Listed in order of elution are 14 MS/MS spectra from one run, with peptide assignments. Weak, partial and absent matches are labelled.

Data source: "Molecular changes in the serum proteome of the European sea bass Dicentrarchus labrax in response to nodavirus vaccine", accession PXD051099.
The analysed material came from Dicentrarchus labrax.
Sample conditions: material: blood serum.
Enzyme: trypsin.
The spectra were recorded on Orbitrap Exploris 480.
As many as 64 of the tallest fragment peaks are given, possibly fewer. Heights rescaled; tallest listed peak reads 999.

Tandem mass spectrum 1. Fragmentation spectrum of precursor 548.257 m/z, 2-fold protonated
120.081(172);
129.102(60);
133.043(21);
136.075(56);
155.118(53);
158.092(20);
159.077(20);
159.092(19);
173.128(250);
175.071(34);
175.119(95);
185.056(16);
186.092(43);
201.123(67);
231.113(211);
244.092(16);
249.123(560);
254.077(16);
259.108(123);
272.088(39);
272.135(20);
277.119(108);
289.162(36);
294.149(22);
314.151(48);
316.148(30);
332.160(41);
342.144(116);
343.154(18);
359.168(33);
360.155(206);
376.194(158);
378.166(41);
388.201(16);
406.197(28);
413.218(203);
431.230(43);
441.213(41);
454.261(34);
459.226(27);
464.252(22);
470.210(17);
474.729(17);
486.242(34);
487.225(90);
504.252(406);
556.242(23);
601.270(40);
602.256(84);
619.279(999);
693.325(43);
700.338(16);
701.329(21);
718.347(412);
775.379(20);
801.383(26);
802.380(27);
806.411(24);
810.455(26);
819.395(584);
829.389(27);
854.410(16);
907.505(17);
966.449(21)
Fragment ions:
m/z 175.119: y1
m/z 289.162: y2
m/z 376.194: y3
m/z 504.252: y4
m/z 619.279: y5
m/z 718.347: y6
m/z 819.395: y7
m/z 277.119: b2
m/z 378.166: b3
m/z 158.092: y1-17
m/z 272.135: y2-17
m/z 359.168: y3-17
m/z 486.242: y4-18
m/z 487.225: y4-17
m/z 601.270: y5-18
m/z 602.256: y5-17
m/z 700.338: y6-18
m/z 801.383: y7-18
m/z 474.729: y8-18^2
m/z 259.108: b2-18
m/z 360.155: b3-18
m/z 459.226: b4-18
m/z 249.123: a2
m/z 173.128: internal TV-28
m/z 201.123: internal TV
m/z 244.092: internal DQ
m/z 316.148: internal TVD
m/z 120.081: immonium F
Possible peptides:
#1 EFTVDQSNR [near certain, 99%]
Chemical formula: C45H70N14O18; Explained intensity: 76%; Cleavages seen: 7 of 8; Protein match: Alpha-2-macroglobulin (LOC127362918, A0A8P4G962); Observed mass: 1094.499 Da

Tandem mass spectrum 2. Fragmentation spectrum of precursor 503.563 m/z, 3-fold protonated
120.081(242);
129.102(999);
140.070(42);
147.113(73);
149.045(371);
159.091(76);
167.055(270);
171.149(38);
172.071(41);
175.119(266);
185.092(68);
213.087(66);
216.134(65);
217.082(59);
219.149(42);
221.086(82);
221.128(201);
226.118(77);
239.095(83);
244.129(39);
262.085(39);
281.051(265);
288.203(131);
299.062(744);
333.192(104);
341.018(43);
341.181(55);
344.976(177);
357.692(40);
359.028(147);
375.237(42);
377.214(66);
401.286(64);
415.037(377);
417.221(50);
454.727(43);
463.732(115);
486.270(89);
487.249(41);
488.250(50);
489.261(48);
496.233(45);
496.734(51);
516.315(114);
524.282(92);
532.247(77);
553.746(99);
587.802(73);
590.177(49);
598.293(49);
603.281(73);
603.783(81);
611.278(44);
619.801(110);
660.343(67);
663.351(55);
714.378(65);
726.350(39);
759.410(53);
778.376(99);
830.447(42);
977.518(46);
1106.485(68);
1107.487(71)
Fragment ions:
m/z 147.113: y1
m/z 726.350: y6
m/z 129.102: y1-18
m/z 221.128: a2
m/z 120.081: immonium F
Possible peptides:
#1 TFFGNTDNNDHVK [toss-up, 60%]
#2 something else [toss-up, 40%]
Observed mass: 1507.667 Da

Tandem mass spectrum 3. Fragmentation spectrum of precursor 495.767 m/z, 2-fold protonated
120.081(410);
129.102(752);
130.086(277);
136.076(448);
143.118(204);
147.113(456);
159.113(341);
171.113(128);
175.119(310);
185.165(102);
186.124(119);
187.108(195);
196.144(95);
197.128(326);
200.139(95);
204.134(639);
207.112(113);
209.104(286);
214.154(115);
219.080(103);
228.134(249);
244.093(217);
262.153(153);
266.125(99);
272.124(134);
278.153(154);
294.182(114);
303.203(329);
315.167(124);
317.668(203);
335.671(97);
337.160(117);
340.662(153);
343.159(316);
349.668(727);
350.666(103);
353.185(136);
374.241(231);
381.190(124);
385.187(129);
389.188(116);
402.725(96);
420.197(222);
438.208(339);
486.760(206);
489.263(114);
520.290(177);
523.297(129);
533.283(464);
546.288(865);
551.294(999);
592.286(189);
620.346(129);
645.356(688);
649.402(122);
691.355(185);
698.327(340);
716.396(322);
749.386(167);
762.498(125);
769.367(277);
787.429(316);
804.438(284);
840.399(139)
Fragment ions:
m/z 147.113: y1
m/z 278.153: y2
m/z 620.346: y5
m/z 749.386: y6
m/z 129.102: y1-18
m/z 130.086: y1-17
m/z 389.188: y3-17
m/z 353.185: b3-18
m/z 214.154: a2
m/z 486.760: prec-18^2
Possible peptides:
#1 QLETLQMK [very likely, 90%]
Chemical formula: C42H75N11O14S; Explained intensity: 15%; Cleavages seen: 4 of 7; Protein match: LRRCT domain-containing protein (A0A8P4KES8); Observed mass: 989.519 Da
Likely interfering peptide: AHGATIM[Oxidation]AAVGDAVGK/3 at m/z 495.59, with y2 204.134, b2 209.104, b3 266.125, y3 303.203, b4 337.160, y4 374.241, b5 438.208, y5 489.263, y6 546.288, b6 551.294, y7 645.356, b7 698.327, y8 716.396, b8 769.367, y9 787.429, b9 840.399

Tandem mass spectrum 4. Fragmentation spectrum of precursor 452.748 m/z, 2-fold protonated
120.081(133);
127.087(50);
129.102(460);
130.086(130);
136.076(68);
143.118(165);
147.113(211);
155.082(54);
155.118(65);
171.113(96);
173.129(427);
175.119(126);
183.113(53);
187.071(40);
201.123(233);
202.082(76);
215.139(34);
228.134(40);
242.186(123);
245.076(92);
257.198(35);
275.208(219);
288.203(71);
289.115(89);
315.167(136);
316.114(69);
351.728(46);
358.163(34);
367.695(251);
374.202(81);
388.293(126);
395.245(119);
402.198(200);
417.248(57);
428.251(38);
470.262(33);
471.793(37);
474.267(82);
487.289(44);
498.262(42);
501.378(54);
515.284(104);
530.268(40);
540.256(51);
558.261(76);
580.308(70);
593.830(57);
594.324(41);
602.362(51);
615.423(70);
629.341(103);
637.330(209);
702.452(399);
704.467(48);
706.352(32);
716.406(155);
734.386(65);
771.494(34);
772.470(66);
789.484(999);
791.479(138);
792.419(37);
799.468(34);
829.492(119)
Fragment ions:
m/z 175.119: y1
m/z 417.248: y3
m/z 580.308: y4
m/z 637.330: y5
m/z 734.386: y6
m/z 367.695: y6^2
m/z 171.113: b2
m/z 143.118: a2
m/z 136.076: immonium Y
Possible peptides:
#1 LGPGYLER [very likely, 90%]
Chemical formula: C41H65N11O12; Explained intensity: 15%; Cleavages seen: 5 of 7; Protein match: Periostin (postna, A0A8C4DVL3); Observed mass: 903.481 Da
Likely interfering peptide: VADELLNKGEIR/3 at m/z 452.92, with y2 288.203, y4 474.267, y5 602.362, y6 716.406, y7 829.492

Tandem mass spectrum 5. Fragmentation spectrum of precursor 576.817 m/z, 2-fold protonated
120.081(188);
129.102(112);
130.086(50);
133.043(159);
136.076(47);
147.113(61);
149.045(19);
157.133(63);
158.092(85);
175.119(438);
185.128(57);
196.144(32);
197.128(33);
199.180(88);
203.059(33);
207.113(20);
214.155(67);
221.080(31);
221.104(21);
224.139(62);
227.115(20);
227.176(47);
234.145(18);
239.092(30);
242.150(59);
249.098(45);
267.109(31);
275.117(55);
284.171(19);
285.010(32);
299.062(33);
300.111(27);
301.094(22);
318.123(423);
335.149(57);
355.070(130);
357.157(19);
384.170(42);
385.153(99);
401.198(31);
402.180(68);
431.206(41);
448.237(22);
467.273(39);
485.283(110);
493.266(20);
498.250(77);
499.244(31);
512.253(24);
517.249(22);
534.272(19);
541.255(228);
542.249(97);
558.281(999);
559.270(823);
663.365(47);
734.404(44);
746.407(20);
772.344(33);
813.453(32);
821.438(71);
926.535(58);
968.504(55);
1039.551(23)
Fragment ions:
m/z 147.113: y1
m/z 493.266: y5
m/z 663.365: y7
m/z 734.404: y8
m/z 821.438: y9
m/z 968.504: y10
m/z 1039.551: y11
m/z 185.128: b2
m/z 129.102: y1-18
m/z 130.086: y1-17
m/z 157.133: a2
m/z 120.081: immonium F
Possible peptides:
#1 LAFSAGLTTSGK [very likely, 90%]
Chemical formula: C51H85N13O17; Explained intensity: 13%; Cleavages seen: 7 of 11; Protein match: C1q domain-containing protein (LOC127369262, A0A8C4H1B5); Observed mass: 1151.619 Da

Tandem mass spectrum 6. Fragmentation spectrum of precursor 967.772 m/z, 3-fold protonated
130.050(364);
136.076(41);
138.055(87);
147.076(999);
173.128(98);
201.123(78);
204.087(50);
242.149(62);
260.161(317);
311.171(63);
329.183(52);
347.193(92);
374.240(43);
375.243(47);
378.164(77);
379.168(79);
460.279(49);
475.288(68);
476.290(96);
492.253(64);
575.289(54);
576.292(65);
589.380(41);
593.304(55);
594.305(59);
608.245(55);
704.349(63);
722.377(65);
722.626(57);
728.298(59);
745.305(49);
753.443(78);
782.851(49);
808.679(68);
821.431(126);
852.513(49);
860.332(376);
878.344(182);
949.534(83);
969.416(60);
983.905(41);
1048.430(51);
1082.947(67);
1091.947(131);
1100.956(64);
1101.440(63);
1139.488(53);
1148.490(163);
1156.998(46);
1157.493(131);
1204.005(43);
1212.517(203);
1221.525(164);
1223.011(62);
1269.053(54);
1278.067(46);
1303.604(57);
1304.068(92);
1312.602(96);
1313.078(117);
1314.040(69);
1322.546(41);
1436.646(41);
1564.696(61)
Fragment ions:
m/z 147.076: y1
m/z 260.161: y2
m/z 347.193: y3
m/z 460.279: y4
m/z 878.344: b7
m/z 1100.956: b18^2
m/z 1157.493: b19^2
m/z 1221.525: b20^2
m/z 1278.067: b21^2
m/z 130.050: y1-17
m/z 242.149: y2-18
m/z 329.183: y3-18
m/z 608.245: b5-18
m/z 745.305: b6-18
m/z 860.332: b7-18
m/z 983.905: b16-18^2
m/z 1048.430: b17-18^2
m/z 1091.947: b18-18^2
m/z 1148.490: b19-18^2
m/z 1212.517: b20-18^2
m/z 1269.053: b21-18^2
m/z 1313.078: b22-17^2
m/z 173.128: internal SL-28
m/z 201.123: internal SL
Possible peptides:
#1 EPDFHHDPKKDFC[Carbamidomethyl]SEDESLQISLQ [very likely, 90%]
Chemical formula: C125H185N33O45S; Explained intensity: 61%; Cleavages seen: 7 of 23; Protein match: Apolipoprotein M (LOC127358085, A0A8P4G5L4); Observed mass: 2900.294 Da

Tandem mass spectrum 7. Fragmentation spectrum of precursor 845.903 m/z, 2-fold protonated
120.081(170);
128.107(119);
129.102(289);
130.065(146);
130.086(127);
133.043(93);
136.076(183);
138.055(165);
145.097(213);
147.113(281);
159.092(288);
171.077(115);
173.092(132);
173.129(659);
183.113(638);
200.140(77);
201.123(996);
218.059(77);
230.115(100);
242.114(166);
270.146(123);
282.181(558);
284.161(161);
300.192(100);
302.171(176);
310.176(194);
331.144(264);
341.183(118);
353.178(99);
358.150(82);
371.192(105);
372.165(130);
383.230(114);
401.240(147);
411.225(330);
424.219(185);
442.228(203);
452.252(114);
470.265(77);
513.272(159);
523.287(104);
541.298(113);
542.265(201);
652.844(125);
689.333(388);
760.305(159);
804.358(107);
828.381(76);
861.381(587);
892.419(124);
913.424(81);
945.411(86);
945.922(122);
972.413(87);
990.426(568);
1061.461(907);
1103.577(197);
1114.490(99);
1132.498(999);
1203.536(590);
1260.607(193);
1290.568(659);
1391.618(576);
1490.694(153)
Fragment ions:
m/z 147.113: y1
m/z 310.176: y2
m/z 411.225: y3
m/z 542.265: y4
m/z 689.333: y5
m/z 804.358: y6
m/z 861.381: y7
m/z 990.426: y8
m/z 1061.461: y9
m/z 1132.498: y10
m/z 1203.536: y11
m/z 1290.568: y12
m/z 1391.618: y13
m/z 1490.694: y14
m/z 201.123: b2
m/z 300.192: b3
m/z 401.240: b4
m/z 129.102: y1-18
m/z 130.086: y1-17
m/z 972.413: y8-18
m/z 1114.490: y10-18
m/z 183.113: b2-18
m/z 282.181: b3-18
m/z 383.230: b4-18
m/z 470.265: b5-18
m/z 541.298: b6-18
m/z 173.129: a2
m/z 230.115: internal SAA
m/z 284.161: internal TVT-18
m/z 302.171: internal TVT
m/z 120.081: immonium F
m/z 136.076: immonium Y
Possible peptides:
#1 VTVTSAAAEGDFMTYK [near certain, 99%]
Chemical formula: C74H115N17O26S; Explained intensity: 72%; Cleavages seen: 14 of 15; Observed mass: 1689.791 Da

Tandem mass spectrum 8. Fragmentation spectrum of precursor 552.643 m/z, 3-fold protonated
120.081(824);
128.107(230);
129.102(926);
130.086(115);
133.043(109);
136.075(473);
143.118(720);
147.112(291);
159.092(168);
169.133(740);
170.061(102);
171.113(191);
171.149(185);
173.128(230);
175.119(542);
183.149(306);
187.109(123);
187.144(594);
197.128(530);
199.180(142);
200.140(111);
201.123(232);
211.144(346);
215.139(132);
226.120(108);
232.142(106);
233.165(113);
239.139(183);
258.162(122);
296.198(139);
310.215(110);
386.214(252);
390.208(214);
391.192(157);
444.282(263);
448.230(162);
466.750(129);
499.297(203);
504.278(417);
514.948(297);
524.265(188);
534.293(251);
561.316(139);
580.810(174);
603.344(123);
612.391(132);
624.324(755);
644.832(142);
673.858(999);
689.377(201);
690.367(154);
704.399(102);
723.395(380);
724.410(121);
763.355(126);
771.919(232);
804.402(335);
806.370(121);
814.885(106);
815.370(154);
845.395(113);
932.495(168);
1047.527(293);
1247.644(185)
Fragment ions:
m/z 175.119: y1
m/z 448.230: y3
m/z 561.316: y4
m/z 689.377: y5
m/z 804.402: y6
m/z 932.495: y7
m/z 466.750: y7^2
m/z 1047.527: y8
m/z 524.265: y8^2
m/z 580.810: y9^2
m/z 1247.644: y10
m/z 624.324: y10^2
m/z 673.858: y11^2
m/z 723.395: y12^2
m/z 771.919: y13^2
m/z 514.948: y13^3
m/z 211.144: b2
m/z 310.215: b3
m/z 183.149: a2
m/z 296.198: internal PVV
m/z 133.043: immonium C(cam)
Possible peptides:
#1 LPVVSIDKDQLLC[Carbamidomethyl]R [near certain, 99%]
Chemical formula: C72H126N20O22S; Explained intensity: 36%; Cleavages seen: 12 of 13; Protein match: LRRCT domain-containing protein (A0A8P4KES8); Observed mass: 1654.907 Da

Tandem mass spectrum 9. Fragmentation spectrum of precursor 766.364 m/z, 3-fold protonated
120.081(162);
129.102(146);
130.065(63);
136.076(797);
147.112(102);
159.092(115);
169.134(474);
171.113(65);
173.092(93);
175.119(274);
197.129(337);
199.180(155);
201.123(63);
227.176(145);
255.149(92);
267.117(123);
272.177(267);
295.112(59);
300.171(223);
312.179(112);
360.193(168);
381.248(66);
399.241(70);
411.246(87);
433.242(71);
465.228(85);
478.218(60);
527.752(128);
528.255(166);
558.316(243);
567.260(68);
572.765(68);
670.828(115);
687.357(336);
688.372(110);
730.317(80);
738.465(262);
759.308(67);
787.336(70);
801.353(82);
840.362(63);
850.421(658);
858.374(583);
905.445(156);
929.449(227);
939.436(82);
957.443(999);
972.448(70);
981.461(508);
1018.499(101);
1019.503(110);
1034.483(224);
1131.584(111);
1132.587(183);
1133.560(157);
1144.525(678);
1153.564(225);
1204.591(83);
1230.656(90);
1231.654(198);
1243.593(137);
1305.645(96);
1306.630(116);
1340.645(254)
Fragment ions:
m/z 175.119: y1
m/z 312.179: y2
m/z 411.246: y3
m/z 558.316: y4
m/z 687.357: y5
m/z 850.421: y6
m/z 981.461: y7
m/z 1144.525: y8
m/z 572.765: y8^2
m/z 1243.593: y9
m/z 1340.645: y10
m/z 670.828: y10^2
m/z 171.113: b2
m/z 528.255: b5
m/z 730.317: b7
m/z 801.353: b8
m/z 858.374: b9
m/z 957.443: b10
m/z 527.752: b11^2
m/z 1153.564: b12
m/z 840.362: b9-18
m/z 939.436: b10-18
m/z 929.449: a10
m/z 169.134: internal VP-28
m/z 197.129: internal VP
m/z 267.117: internal YM-28
m/z 295.112: internal YM
m/z 360.193: internal PVY
m/z 120.081: immonium F
m/z 136.076: immonium Y
Possible peptides:
#1 VAGYHSDAGVPVYMYEFVHR [near certain, 99%]
Chemical formula: C106H149N27O29S; Explained intensity: 67%; Cleavages seen: 15 of 19; Protein match: Carboxylic ester hydrolase (ces3, A0A8P4KE00); Observed mass: 2296.070 Da

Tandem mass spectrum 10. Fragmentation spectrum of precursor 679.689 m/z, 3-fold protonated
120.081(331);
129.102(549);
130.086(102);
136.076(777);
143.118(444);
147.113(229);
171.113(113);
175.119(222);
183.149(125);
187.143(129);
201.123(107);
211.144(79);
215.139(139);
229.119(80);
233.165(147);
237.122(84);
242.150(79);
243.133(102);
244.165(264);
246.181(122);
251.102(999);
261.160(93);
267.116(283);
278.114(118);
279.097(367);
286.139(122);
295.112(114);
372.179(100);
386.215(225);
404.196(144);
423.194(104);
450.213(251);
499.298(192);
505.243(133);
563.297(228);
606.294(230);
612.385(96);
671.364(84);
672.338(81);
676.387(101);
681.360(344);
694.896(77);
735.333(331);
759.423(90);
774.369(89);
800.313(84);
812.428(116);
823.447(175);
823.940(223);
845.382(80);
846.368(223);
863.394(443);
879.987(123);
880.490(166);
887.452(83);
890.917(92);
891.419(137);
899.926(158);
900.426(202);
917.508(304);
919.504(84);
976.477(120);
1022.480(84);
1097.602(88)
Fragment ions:
m/z 147.113: y1
m/z 246.181: y2
m/z 917.508: y8
m/z 823.447: y14^2
m/z 879.987: y15^2
m/z 279.097: b2
m/z 129.102: y1-18
m/z 130.086: y1-17
m/z 251.102: a2
m/z 372.179: internal IEE
m/z 672.338: internal PEFQAV
m/z 120.081: immonium F
m/z 136.076: immonium Y
m/z 880.490: y15^2+i
Possible peptides:
#1 DYIEELQTKPEFQAVVK [very likely, 90%]
Chemical formula: C93H145N21O30; Explained intensity: 36%; Cleavages seen: 5 of 16; Protein match: Apolipoprotein A-II (apoa2, A0A8P4KSP4); Observed mass: 2036.045 Da
Likely interfering peptide: MYYNVEYTIQETTC[Carbamidomethyl]PK/3 at m/z 680.64, with y2 244.165, b2 295.112, y3 404.196, y4 505.243, y5 606.294, y6 735.333, y7 863.394, y8 976.477

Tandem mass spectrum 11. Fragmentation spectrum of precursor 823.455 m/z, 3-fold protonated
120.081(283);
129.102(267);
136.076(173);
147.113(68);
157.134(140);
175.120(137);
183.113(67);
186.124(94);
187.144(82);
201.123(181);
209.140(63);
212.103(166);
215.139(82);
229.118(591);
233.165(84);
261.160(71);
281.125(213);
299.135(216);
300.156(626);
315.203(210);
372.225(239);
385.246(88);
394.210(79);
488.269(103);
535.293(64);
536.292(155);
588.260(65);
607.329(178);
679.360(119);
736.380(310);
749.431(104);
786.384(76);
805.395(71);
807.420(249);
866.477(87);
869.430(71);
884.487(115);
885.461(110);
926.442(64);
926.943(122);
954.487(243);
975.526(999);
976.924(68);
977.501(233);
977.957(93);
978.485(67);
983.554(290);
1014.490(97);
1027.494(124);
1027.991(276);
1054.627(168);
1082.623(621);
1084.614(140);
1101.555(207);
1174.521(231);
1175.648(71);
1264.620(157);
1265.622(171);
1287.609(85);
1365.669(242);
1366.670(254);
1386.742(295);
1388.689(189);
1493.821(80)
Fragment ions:
m/z 175.120: y1
m/z 749.431: y6
m/z 975.526: y8
m/z 488.269: y8^2
m/z 1175.648: y10
m/z 1386.742: y12
m/z 884.487: b8
m/z 983.554: b9
m/z 1082.623: b10
m/z 1493.821: b14
m/z 536.292: y9-17^2
m/z 866.477: b8-18
m/z 129.102: a2
m/z 1054.627: a10
m/z 281.125: internal PNS-18
m/z 299.135: internal PNS
m/z 120.081: immonium F
Possible peptides:
#1 VGRIELESVVPNSLPETFINVR [very likely, 90%]
Chemical formula: C110H182N30O34; Explained intensity: 36%; Cleavages seen: 7 of 21; Protein match: Complement component c3b, tandem duplicate 1 (LOC127354096, A0A8C4GSL5); Observed mass: 2467.343 Da
Likely interfering peptide: IDAITTDDAGKTYFFAGPIYMR/3 at m/z 822.74, with b2 229.118, b3 300.156, y5 679.360, y6 736.380, y7 807.420, y8 954.487, y9 1101.555, y10 1264.620, y11 1365.669

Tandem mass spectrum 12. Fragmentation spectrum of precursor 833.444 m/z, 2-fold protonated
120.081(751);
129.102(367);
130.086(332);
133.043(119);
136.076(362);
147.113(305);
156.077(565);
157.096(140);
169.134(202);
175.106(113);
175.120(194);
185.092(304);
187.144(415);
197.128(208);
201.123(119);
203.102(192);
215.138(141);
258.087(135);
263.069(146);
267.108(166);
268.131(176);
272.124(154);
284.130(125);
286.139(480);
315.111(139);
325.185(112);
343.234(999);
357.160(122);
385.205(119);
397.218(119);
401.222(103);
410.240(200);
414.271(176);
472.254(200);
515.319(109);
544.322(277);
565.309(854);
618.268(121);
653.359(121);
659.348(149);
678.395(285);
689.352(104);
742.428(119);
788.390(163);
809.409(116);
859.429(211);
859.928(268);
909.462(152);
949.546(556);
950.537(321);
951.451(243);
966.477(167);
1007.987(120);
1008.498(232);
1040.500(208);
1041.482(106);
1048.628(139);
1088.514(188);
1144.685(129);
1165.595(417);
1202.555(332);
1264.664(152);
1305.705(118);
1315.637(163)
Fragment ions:
m/z 156.077: y1
m/z 284.130: y2
m/z 397.218: y3
m/z 565.309: y5
m/z 678.395: y6
m/z 949.546: y9
m/z 1048.628: y10
m/z 1305.705: y12
m/z 653.359: y12^2
m/z 157.096: b2
m/z 618.268: b6
m/z 267.108: y2-17
m/z 129.102: a2
m/z 315.111: internal GPC[Carbamidomethyl]
m/z 357.160: internal PC[Carbamidomethyl]V
m/z 410.240: internal PALQ
m/z 120.081: immonium F
m/z 133.043: immonium C(cam)
Possible peptides:
#1 VGFGPC[Carbamidomethyl]VGTILPALQH [near certain, 99%]
Chemical formula: C76H120N20O20S; Explained intensity: 33%; Cleavages seen: 9 of 15; Protein match: Fumarylacetoacetase (fah, A0A8C4E9U9); Observed mass: 1664.873 Da

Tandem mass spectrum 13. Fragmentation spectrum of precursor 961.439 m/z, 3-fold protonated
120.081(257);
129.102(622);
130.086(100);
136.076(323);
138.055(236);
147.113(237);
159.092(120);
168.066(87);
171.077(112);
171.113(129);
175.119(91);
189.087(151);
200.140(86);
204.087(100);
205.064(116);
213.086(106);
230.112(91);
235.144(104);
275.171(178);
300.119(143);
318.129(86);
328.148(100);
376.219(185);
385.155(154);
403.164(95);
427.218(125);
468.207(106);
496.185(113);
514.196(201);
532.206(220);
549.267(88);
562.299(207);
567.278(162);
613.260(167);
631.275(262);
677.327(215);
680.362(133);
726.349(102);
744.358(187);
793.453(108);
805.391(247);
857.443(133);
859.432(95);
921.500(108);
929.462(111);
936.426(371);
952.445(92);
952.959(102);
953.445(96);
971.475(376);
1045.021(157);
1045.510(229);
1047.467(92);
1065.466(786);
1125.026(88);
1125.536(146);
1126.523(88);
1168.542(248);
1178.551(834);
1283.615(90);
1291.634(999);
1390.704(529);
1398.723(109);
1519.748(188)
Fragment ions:
m/z 147.113: y1
m/z 921.500: y8
m/z 971.475: y16^2
m/z 1125.026: y18^2
m/z 1168.542: y19^2
m/z 189.087: b2
m/z 318.129: b3
m/z 129.102: y1-18
m/z 130.086: y1-17
m/z 171.077: b2-18
m/z 300.119: b3-18
m/z 120.081: immonium F
m/z 1125.536: y18^2+i
Possible peptides:
#1 TSETQSC[Carbamidomethyl]FPDMC[Carbamidomethyl]EFLKEFGAIKEK [very likely, 90%]
Chemical formula: C125H192N30O42S3; Explained intensity: 21%; Cleavages seen: 7 of 23; Protein match: C1q domain-containing protein (LOC127363979, A0A8P4KT61); Observed mass: 2881.295 Da

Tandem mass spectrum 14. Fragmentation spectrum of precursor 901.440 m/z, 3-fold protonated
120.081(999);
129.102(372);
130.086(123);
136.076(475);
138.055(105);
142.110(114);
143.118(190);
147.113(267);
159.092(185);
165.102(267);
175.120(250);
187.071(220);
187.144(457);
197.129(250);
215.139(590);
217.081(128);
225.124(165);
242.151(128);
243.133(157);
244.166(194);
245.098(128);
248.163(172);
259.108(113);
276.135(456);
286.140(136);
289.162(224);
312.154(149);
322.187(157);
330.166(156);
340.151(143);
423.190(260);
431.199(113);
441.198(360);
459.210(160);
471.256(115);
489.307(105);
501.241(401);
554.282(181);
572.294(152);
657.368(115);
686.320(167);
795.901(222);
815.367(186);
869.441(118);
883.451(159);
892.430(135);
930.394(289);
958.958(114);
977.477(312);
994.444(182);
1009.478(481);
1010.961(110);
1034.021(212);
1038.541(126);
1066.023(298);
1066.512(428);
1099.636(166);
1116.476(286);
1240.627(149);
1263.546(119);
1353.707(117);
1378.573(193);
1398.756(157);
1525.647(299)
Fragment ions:
m/z 147.113: y1
m/z 248.163: y2
m/z 489.307: y4
m/z 1038.541: y8
m/z 1240.627: y10
m/z 1353.707: y11
m/z 958.958: y16^2
m/z 1009.478: y17^2
m/z 1066.023: y18^2
m/z 243.133: b2
m/z 459.210: b4
m/z 572.294: b5
m/z 129.102: y1-18
m/z 130.086: y1-17
m/z 892.430: y15-18^2
m/z 977.477: y17-64^2
m/z 1034.021: y18-64^2
m/z 225.124: b2-18
m/z 340.151: b3-18
m/z 441.198: b4-18
m/z 554.282: b5-18
m/z 883.451: b8-18
m/z 215.139: a2
m/z 330.166: a3
m/z 136.076: immonium Y
Possible peptides:
#1 ELDTLITDTM[Oxidation]AELTTYRDDIQTK [near certain, 99%]
Chemical formula: C114H188N28O45S; Explained intensity: 39%; Cleavages seen: 11 of 22; Protein match: Apolipoprotein Eb (A0A8C4DAF8); Observed mass: 2701.298 Da